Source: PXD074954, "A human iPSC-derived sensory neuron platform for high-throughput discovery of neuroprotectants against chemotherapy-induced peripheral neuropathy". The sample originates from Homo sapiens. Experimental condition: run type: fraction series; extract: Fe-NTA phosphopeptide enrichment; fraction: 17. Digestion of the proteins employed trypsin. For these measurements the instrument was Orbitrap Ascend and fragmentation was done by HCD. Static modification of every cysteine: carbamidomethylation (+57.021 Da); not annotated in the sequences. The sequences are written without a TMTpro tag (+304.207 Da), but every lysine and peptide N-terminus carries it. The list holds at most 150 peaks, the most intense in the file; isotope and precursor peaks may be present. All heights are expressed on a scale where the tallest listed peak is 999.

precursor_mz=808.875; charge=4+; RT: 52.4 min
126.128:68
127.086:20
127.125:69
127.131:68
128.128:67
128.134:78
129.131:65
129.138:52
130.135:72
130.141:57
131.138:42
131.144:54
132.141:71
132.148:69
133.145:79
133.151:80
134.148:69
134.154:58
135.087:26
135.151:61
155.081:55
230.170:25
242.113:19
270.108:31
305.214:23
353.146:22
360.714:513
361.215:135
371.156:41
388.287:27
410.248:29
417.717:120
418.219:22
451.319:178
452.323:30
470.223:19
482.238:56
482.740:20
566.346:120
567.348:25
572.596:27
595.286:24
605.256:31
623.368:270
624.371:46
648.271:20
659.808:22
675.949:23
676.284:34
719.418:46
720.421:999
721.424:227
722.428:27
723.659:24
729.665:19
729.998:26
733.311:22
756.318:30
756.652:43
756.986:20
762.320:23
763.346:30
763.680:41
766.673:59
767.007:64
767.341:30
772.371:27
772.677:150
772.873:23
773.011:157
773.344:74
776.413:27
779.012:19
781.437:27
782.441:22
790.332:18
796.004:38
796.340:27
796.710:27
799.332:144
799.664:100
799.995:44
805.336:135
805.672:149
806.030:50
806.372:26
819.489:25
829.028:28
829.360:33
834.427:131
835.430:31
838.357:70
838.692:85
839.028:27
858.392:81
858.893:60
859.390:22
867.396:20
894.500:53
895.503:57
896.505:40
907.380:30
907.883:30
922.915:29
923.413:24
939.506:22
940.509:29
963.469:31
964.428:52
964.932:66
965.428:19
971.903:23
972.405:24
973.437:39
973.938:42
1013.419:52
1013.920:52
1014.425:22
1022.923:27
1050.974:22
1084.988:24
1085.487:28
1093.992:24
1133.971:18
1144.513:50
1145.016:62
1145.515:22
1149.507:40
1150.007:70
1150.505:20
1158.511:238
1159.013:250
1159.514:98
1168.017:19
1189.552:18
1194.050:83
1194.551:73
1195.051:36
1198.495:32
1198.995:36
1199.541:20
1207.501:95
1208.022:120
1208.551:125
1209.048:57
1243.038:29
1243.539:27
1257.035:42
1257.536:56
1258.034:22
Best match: REEDEPEERS[+79.9663]GDETPGSEVPGDK
Match probability: 0.99
Monoisotopic mass: 3231.4702 Da
Matched intensity: 71%
Bond coverage: 13 of 22
Taxon: Homo sapiens
Measured neutral mass: 3231.471 Da
Residues the ladder does not order: R1-D4, P6-E7, R9-D12, T14-G16
Ion assignments: 126.128 reporter ion, 127.086 internal-PG-CO, 127.125 reporter ion, 127.131 reporter ion, 128.128 reporter ion, 128.134 reporter ion, 129.131 reporter ion, 129.138 reporter ion, 130.135 reporter ion, 130.141 reporter ion, 131.138 reporter ion, 131.144 reporter ion, 132.141 reporter ion, 132.148 reporter ion, 133.145 reporter ion, 133.151 reporter ion, 134.148 reporter ion, 134.154 reporter ion, 135.151 reporter ion, 155.081 internal-PG, 242.113 internal-PGS, 270.108 internal-PGD, 305.214 whole tag, 360.714 y4 2+, 361.215 y4 2+ isotope, 371.156 internal-PGSE, 410.248 y5 2+, 417.717 b4 2+, 418.219 b4 2+ isotope, 451.319 y1, 452.323 y1 isotope, 470.223 internal-PGSEV, 482.238 b5 2+, 482.740 b5 2+ isotope, 566.346 y2, 567.348 y2 isotope, 595.286 b7 2+, 605.256 b12 3+, 623.368 y3, 624.371 y3 isotope, 648.271 b13 3+, 659.808 b8 2+, 720.421 y4, 721.424 y4 isotope, 722.428 y4 2nd isotope, 733.311 b16 3+, 762.320 b17 3+, 772.371 b10-H3PO4 2+, 772.873 b10-H3PO4 2+ isotope, 805.336 b18 3+, 805.672 b18 3+ isotope, 819.489 y5, 834.427 b4, 835.430 b4 isotope, 838.357 b19 3+, 838.692 b19 3+ isotope, 839.028 b19 3+ 2nd isotope, 858.392 b12-H3PO4 2+, 858.893 b12-H3PO4 2+ isotope, 859.390 b12-H3PO4 2+ 2nd isotope, 907.380 b12 2+, 907.883 b12 2+ isotope, 922.915 b13-H3PO4 2+, 923.413 b13-H3PO4 2+ isotope, 963.469 b5, 971.903 b13 2+, 972.405 b13 2+ isotope, 973.437 b14-H3PO4 2+, 973.938 b14-H3PO4 2+ isotope, 1013.419 b14-H2O 2+, 1013.920 b14-H2O 2+ isotope, 1014.425 b14-H2O 2+ 2nd isotope, 1093.992 b17-H3PO4 2+, 1133.971 b17-H2O 2+, 1158.511 b18-H3PO4 2+, 1159.013 b18-H3PO4 2+ isotope, 1159.514 b18-H3PO4 2+ 2nd isotope, 1198.495 b18-H2O 2+, 1198.995 b18-H2O 2+ isotope, 1207.501 b18 2+, 1208.551 y20-H3PO4 2+, 1209.048 y20-H3PO4 2+ isotope, 1257.035 b19 2+, 1257.536 b19 2+ isotope, 1258.034 b19 2+ 2nd isotope